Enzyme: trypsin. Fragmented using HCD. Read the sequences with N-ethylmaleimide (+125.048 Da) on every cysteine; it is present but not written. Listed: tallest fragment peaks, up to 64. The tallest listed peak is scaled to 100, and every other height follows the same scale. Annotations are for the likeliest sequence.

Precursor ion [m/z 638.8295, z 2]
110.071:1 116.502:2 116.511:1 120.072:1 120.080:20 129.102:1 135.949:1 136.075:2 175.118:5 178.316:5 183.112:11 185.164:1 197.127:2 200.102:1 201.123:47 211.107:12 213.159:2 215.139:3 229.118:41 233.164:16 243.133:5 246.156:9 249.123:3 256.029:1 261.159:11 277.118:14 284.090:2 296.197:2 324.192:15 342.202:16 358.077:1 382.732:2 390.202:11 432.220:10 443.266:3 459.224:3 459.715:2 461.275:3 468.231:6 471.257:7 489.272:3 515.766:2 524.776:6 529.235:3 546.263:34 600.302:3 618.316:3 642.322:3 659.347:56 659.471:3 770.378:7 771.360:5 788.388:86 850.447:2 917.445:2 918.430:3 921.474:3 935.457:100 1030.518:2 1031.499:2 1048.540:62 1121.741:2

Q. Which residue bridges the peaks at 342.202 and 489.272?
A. They sit 147.070 apart, and that matches phenylalanine (F) (residue mass 147.068).

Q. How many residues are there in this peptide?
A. Number of residues: 11.

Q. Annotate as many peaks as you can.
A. y1 = 175.118; y2 = 246.156; y4 = 432.220; y5 = 546.263; y6 = 659.347; y7 = 788.388; y8 = 935.457; y8(2+) = 468.231; y9 = 1048.540; y9(2+) = 524.776; b2 = 229.118; b3 = 342.202; b4 = 489.272; b5 = 618.316; b9 = 1031.499; y5-NH3 = 529.235; y6-NH3 = 642.322; y7-H2O = 770.378; y7-NH3 = 771.360; y8-H2O = 917.445; y8-NH3 = 918.430; y8-H2O(2+) = 459.224; y8-NH3(2+) = 459.715; y9-H2O(2+) = 515.766; b2-H2O = 211.107; b3-H2O = 324.192; b4-H2O = 471.257; b5-H2O = 600.302; a2 = 201.123; a4 = 461.275; VL-CO internal = 185.164; VL internal = 213.159; EL-CO internal = 215.139; LF-CO internal = 233.164; EL internal = 243.133; FE-CO internal = 249.123; LF internal = 261.159; FE internal = 277.118; LFE internal = 390.202; imm(F) = 120.080

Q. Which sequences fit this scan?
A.
1. EVLFELNGEAR (0.99)